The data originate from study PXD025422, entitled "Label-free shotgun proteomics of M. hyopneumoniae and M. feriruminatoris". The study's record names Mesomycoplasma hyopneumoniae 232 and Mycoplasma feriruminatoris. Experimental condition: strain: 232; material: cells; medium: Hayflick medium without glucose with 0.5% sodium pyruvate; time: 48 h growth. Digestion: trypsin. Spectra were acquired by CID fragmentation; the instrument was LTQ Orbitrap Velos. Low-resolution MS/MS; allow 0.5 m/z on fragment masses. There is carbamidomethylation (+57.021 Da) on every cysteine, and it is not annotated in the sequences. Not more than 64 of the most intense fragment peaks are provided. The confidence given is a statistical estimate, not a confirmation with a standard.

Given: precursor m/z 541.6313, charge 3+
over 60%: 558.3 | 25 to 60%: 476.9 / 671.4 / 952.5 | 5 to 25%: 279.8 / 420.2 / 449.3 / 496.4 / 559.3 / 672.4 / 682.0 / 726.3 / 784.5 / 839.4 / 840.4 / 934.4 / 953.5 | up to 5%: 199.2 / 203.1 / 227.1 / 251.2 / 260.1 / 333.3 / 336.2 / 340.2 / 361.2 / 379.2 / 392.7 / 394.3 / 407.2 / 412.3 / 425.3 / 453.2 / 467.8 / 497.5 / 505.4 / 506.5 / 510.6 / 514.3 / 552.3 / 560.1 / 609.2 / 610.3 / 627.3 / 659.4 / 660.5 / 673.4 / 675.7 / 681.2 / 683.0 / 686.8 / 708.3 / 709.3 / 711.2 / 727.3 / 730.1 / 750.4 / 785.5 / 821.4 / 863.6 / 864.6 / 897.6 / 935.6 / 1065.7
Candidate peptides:
#1 SDGFYGVLLLPQSVK, near certain
Mods: none; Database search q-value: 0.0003; From protein: Protein p97 cilium adhesin (P97, Q601L9); Position in protein: 688-702; Species: Mesomycoplasma hyopneumoniae; Neutral mass: 1621.872 Da; Residues the ladder does not order: S1-D2, G3-F4, Y5-G6, P11-K15
Assignments: 558.3 y5 | 952.5 b9 | 476.9 b9(2+) | 671.4 y6 | 559.3 y5 M+1 | 839.4 b8 | 726.3 b7 | 784.5 y7 | 953.5 b9 M+1 | 672.4 y6 M+1 | 449.3 y8(2+) | 420.2 b8(2+) | 279.8 y5(2+) | 840.4 b8 M+1 | 785.5 y7 M+1 | 711.2 y13(2+) | 727.3 b7 M+1 | 821.4 b8-18 | 467.8 b9-18(2+) | 708.3 b7-18 | 897.6 y8 | 627.3 b6 | 407.2 b4 | 709.3 b7-18 M+1